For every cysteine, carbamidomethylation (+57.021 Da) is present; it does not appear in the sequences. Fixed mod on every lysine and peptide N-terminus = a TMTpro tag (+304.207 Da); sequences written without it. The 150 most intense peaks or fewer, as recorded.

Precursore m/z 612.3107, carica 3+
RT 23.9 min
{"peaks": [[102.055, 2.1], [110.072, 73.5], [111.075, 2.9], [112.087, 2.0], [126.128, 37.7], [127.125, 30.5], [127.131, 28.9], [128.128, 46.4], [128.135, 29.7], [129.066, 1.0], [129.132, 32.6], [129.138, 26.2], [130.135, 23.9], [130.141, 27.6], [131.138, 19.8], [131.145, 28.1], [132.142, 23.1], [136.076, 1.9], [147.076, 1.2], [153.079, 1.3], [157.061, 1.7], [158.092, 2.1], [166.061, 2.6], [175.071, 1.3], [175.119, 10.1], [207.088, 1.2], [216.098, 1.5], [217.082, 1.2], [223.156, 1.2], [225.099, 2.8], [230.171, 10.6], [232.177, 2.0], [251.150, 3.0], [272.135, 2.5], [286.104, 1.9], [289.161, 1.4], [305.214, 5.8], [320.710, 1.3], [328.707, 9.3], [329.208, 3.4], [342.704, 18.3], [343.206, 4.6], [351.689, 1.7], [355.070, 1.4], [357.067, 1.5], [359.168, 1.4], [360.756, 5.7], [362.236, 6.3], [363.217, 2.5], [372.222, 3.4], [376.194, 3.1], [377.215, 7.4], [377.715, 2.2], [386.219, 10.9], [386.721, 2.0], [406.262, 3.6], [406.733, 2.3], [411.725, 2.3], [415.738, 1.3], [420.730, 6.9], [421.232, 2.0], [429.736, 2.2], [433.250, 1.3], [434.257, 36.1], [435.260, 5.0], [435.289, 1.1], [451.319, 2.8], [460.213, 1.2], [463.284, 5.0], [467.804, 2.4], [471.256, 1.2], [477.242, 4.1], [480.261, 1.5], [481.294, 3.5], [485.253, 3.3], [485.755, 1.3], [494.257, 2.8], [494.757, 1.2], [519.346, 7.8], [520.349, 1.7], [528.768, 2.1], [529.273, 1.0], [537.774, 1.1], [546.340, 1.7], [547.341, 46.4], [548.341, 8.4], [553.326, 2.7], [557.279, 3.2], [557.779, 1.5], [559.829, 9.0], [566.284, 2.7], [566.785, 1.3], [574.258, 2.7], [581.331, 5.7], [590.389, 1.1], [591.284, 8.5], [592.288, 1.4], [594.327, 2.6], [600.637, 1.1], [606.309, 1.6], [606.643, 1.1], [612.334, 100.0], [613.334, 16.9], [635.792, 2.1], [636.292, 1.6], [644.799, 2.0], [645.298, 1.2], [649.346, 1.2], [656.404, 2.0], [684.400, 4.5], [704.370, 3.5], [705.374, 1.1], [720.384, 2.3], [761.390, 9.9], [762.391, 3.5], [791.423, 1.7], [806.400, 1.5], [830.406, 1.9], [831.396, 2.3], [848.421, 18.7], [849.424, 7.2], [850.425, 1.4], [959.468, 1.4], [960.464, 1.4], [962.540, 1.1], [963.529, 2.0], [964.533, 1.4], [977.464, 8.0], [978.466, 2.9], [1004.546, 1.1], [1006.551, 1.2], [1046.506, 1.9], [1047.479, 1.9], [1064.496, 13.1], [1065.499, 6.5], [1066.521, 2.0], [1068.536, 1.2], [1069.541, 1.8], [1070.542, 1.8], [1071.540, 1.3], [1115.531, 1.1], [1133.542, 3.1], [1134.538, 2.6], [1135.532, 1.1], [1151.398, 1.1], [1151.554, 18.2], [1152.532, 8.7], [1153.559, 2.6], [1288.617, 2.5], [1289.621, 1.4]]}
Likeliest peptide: EIHSSESGLNTSNR (very high)
Mods: only the fixed ones
Chemical formula: C68[13C]7H124N22[15N]2O29
Monoisotopic mass: 1833.9142 Da
Intensity explained: 73%
Bond coverage: 13 of 13
Protein: Ubiquitin-conjugating enzyme family protein (At1g51730, Q9C8I1)
Neutral mass: 1833.910 Da
Stretches of unproven order: none
What each peak is: 175.119 (y1), 289.161 (y2), 376.194 (y3), 477.242 (y4), 591.284 (y5), 704.370 (y6), 761.390 (y7), 848.421 (y8), 977.464 (y9), 1064.496 (y10), 644.799 (y12++), 434.257 (b1), 547.341 (b2), 684.400 (b3), 342.704 (b3++), 386.219 (b4++), 429.736 (b5++), 494.257 (b6++), 537.774 (b7++), 566.284 (b8++), 158.092 (y1-NH3), 272.135 (y2-NH3), 359.168 (y3-NH3), 460.213 (y4-NH3), 574.258 (y5-NH3), 830.406 (y8-H2O), 831.396 (y8-NH3), 1047.479 (y10-NH3), 635.792 (y12-H2O++), 377.215 (b4-H2O++), 420.730 (b5-H2O++), 485.253 (b6-H2O++), 528.768 (b7-H2O++), 557.279 (b8-H2O++), 406.262 (a1), 519.346 (a2), 656.404 (a3), 606.309 (parent-H2O+++), 147.076 (internal-SS-CO), 157.061 (internal-SS-H2O), 175.071 (internal-SS), 207.088 (internal-HS-H2O), 216.098 (internal-NT), 217.082 (internal-SE), 223.156 (internal-IH-CO), 225.099 (internal-HS), 251.150 (internal-IH), 102.055 (Imm-E), 110.072 (Imm-H), 112.087 (Imm-R-NH3), 305.214 (tag ion), 126.128 (reporter), 127.125 (reporter), 127.131 (reporter), 128.128 (reporter), 128.135 (reporter), 129.132 (reporter), 129.138 (reporter), 130.135 (reporter), 130.141 (reporter), 131.138 (reporter), 131.145 (reporter), 132.142 (reporter), 111.075 (Imm-H 13C), 343.206 (b3++ 13C), 377.715 (b4-H2O++ 13C), 386.721 (b4++ 13C), 421.232 (b5-H2O++ 13C), 435.260 (b1 13C), 485.755 (b6-H2O++ 13C), 494.757 (b6++ 13C), 520.349 (a2 13C), 529.273 (b7-H2O++ 13C), 548.341 (b2 13C), 557.779 (b8-H2O++ 13C), 566.785 (b8++ 13C), 592.288 (y5 13C), 606.643 (parent-H2O+++ 13C), 636.292 (y12-H2O++ 13C), 645.298 (y12++ 13C), 705.374 (y6 13C), 762.391 (y7 13C), 849.424 (y8 13C), 850.425 (y8 13C2), 978.466 (y9 13C), 1065.499 (y10 13C)

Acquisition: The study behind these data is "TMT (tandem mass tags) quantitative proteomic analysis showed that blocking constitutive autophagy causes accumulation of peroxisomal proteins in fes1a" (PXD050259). The sample analysed here came from Arabidopsis thaliana. Conditions of this sample: material: seedlings; medium: MS solid medium. Cleavage enzyme: trypsin. Instrument and fragmentation method: Q Exactive HF, HCD.